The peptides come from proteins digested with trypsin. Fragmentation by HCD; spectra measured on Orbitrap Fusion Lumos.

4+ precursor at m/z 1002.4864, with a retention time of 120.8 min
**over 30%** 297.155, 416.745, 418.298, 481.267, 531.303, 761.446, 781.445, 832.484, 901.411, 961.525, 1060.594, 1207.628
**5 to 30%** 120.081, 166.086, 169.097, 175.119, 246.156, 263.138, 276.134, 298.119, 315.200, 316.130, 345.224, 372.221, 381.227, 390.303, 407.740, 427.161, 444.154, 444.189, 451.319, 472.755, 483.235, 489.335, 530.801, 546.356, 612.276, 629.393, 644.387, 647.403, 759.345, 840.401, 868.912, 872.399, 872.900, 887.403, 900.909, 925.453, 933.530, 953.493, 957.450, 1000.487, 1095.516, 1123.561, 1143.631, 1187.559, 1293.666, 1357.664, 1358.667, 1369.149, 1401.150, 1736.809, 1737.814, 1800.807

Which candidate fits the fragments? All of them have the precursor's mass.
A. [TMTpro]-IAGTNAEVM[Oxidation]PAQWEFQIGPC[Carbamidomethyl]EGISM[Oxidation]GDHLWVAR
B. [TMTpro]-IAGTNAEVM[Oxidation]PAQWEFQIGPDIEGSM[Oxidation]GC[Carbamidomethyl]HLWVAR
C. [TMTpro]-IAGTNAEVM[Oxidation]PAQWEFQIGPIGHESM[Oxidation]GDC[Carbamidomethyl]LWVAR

It's A: [TMTpro]-IAGTNAEVM[Oxidation]PAQWEFQIGPC[Carbamidomethyl]EGISM[Oxidation]GDHLWVAR. b and y ions with a match: 22 for A, 19 for B and 18 for C.

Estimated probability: 0.99
Peaks accounted for: 120.081 [imm(F)], 169.097 [internal-PA], 175.119 [y(1)], 246.156 [y(2)], 276.134 [internal-FQ], 297.155 [internal-PAQ], 298.119 [internal-WE-H2O], 316.130 [internal-WE], 345.224 [y(3)], 390.303 [a(1)], 418.298 [b(1)], 444.154 [internal-GPC[Carbamidomethyl]E], 444.189 [internal-QWE], 483.235 [internal-PAQW], 489.335 [b(2)], 531.303 [y(4)], 546.356 [b(3)], 612.276 [internal-PAQWE], 629.393 [b(4)-H2O], 644.387 [y(5)], 647.403 [b(4)], 759.345 [internal-PAQWEF], 761.446 [b(5)], 781.445 [y(6)], 832.484 [b(6)], 840.401 [y(15)-CH4SO 2+], 868.912 [y(16)-CH4SO 2+], 872.399 [y(15) 2+], 872.900 [y(15) 2+ M+1], 900.909 [y(16) 2+], 901.411 [y(16) 2+ M+1], 925.453 [y(17)-CH4SO 2+], 933.530 [a(7)], 953.493 [y(8)], 957.450 [y(17) 2+], 961.525 [b(7)], 1060.594 [b(8)], 1123.561 [y(10)-CH4SO], 1143.631 [b(9)-CH4SO], 1187.559 [y(10)], 1207.628 [b(9)], 1293.666 [y(12)-CH4SO], 1357.664 [y(12)], 1358.667 [y(12) M+1], 1736.809 [y(16)-CH4SO], 1737.814 [y(16)-CH4SO M+1], 1800.807 [y(16)]